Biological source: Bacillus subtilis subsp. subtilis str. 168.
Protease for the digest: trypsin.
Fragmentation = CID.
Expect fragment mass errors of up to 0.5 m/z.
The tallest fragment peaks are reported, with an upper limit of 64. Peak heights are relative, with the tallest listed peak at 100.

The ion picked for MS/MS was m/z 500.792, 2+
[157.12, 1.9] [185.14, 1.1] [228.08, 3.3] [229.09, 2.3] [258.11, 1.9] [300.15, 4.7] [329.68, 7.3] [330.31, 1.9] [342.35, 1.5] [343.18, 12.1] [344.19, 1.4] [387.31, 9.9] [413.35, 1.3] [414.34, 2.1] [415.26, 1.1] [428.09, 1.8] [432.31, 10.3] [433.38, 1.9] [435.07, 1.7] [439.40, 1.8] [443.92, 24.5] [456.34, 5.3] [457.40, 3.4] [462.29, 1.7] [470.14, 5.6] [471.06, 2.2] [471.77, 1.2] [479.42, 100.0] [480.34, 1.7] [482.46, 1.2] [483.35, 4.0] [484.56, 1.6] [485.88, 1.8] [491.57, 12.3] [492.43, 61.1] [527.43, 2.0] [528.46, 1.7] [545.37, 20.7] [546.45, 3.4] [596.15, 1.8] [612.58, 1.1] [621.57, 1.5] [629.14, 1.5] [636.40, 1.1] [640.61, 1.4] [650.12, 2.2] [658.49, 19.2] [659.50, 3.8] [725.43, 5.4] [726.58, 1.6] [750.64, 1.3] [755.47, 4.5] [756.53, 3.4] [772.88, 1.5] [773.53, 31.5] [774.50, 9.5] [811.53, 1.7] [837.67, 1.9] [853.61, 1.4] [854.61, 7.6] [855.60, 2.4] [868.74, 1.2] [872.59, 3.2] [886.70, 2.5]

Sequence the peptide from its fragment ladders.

The neutral mass of the precursor (m/z 500.792, 2+) is 999.569 Da.

y series, read from the C-terminus, starting from water plus a proton (19.018):
y? 432.31: +413.29 = a gap, left open
y? 545.37: +113.06 = L/I
y? 658.49: +113.12 = L/I
y? 773.53: +115.04 = D
y? 886.70: +113.17 = L/I
From the last y ion to the intact peptide (MH+): 113.88 = a gap consistent with N, or G + G

We read the b series from the N-terminus, starting from a proton (1.007):
b2 228.08: +227.07 = a gap that could be A + R, or K/Q + V, or L/I + N
b3 343.18: +115.10 = D
b4 456.34: +113.16 = L/I
b6 725.43: +269.09 = a gap that could be L/I + R
b7 854.61: +129.18 = E
From the last b ion up to MH+ less water: 127.96 = K/Q

The complement of y 432.31 lies 156.16 from b 725.43: R

What the steps support is <113.88>LDLLRE(K/Q); they leave the rest open. Any L could be I.

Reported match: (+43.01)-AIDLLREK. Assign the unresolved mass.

(+43.01)-A accounts for the 113.88 gap (calc. 114.043).
Its calculated mass is 999.571 Da, and the precursor gives 999.569.

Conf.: 90%
Assignments:
mz,ion
432.31,y3
545.37,y4
658.49,y5
329.68,y5(2+)
773.53,y6
387.31,y6(2+)
886.70,y7
443.92,y7(2+)
228.08,b2
343.18,b3
456.34,b4
725.43,b6
854.61,b7
414.34,y3-H2O
527.43,y4-H2O
755.47,y6-H2O
491.57,prec-H2O(2+)
433.38,y3 M+1
546.45,y4 M+1
659.50,y5 M+1
726.58,b6 M+1
774.50,y6 M+1
855.60,b7 M+1